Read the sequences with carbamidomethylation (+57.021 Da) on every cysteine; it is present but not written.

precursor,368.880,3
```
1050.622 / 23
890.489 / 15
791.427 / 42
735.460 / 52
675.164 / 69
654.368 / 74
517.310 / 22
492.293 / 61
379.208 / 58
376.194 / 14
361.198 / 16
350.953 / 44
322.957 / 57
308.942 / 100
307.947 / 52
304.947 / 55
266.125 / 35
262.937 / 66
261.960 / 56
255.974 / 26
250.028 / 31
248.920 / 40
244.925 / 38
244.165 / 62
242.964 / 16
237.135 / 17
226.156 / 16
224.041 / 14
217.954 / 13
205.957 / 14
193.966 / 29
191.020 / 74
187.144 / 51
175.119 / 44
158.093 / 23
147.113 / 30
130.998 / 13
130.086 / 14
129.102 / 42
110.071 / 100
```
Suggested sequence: TLVHHLQTR
Confidence: 0.99
Mods: none
Elemental formula: C48H81N17O13
Theoretical neutral mass: 1103.6200 Da
Matched intensity: 27%
Cleavages seen: 5 of 8
Neutral mass: 1103.618 Da
Peak identities: 110.071 Imm-H, 654.368 y5, 379.208 internal-HLQ, 187.144 a2, 175.119 y1, 791.427 y6, 158.093 y1-NH3, 517.310 y4, 890.489 y7

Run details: Cleavage enzyme: trypsin. Charge deconvolution was applied to those fragments whose charge was readable.